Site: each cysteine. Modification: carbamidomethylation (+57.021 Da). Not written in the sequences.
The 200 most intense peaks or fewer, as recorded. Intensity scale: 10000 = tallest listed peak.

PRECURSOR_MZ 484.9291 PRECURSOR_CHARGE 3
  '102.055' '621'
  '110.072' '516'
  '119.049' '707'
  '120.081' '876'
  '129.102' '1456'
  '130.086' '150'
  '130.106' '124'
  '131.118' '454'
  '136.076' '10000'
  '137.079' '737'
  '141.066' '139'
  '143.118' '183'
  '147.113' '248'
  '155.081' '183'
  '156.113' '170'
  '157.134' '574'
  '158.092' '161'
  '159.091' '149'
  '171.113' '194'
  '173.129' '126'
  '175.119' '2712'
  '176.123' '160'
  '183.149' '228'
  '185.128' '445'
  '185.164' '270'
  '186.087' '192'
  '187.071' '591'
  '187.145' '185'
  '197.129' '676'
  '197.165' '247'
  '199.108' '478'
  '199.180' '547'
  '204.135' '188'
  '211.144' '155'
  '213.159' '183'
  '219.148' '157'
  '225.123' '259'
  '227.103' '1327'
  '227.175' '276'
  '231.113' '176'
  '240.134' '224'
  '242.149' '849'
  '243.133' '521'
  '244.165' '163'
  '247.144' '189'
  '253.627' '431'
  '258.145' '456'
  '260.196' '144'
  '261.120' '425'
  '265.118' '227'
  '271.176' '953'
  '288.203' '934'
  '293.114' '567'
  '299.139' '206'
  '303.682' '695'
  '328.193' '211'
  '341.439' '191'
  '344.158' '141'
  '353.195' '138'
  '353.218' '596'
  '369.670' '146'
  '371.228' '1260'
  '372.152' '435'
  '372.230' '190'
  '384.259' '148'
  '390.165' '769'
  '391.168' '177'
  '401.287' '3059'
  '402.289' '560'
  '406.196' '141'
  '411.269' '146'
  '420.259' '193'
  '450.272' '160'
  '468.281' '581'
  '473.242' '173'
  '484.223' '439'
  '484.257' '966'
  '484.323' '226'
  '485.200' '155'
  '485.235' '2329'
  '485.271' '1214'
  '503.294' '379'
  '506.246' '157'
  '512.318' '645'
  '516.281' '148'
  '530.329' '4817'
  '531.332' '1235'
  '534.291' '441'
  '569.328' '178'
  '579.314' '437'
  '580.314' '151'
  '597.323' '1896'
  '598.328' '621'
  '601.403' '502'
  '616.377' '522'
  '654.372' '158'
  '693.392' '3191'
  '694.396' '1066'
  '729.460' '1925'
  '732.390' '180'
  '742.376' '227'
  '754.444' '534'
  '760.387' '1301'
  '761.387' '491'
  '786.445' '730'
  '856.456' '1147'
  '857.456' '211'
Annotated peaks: 175.119 is y_1 +R, 288.203 is y_2 +I, 401.287 is y_3 +L, 530.329 is y_4 +E, 693.392 is y_5 +Y, 856.456 is y_6 +Y, 258.145 is b_2 +KE, 371.228 is b_3 +L, 468.281 is b_4 +P, 597.323 is b_5 +E, 760.387 is b_6 +Y, 158.092 is y_1-NH3, 271.176 is y_2-NH3, 384.259 is y_3-NH3, 512.318 is y_4-H2O, 240.134 is b_2-H2O, 353.218 is b_3-H2O, 450.272 is b_4-H2O, 579.314 is b_5-H2O, 742.376 is b_6-H2O, 569.328 is a_5, 732.390 is a_6, 183.149 is int(LP-CO), 199.108 is int(PE-CO), 199.180 is int(LI-CO), 211.144 is int(LP), 225.123 is int(EL-H2O), 227.103 is int(PE), 227.175 is int(LI), 243.133 is int(EL), 265.118 is int(EY-CO), 293.114 is int(EY), 390.165 is int(PEY), 406.196 is int(YEL), 102.055 is immonium E, 136.076 is immonium Y, 137.079 is immonium Y M+1, 176.123 is y_1 M+1, 372.230 is b_3 M+1, 391.168 is int(PEY) M+1, 402.289 is y_3 M+1, 531.332 is y_4 M+1, 580.314 is b_5-H2O M+1, 598.328 is b_5 M+1, 694.396 is y_5 M+1, 761.387 is b_6 M+1, 857.456 is y_6 M+1
Proposed peptide: KELPEYYELIR (confidence 0.99)
Mass error: -0.4 ppm
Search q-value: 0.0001
Precursor neutral mass: 1451.765 Da
Order not shown by the fragments: K1-E2

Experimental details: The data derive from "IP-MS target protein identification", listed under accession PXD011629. The digestion used trypsin. Fragmented using HCD.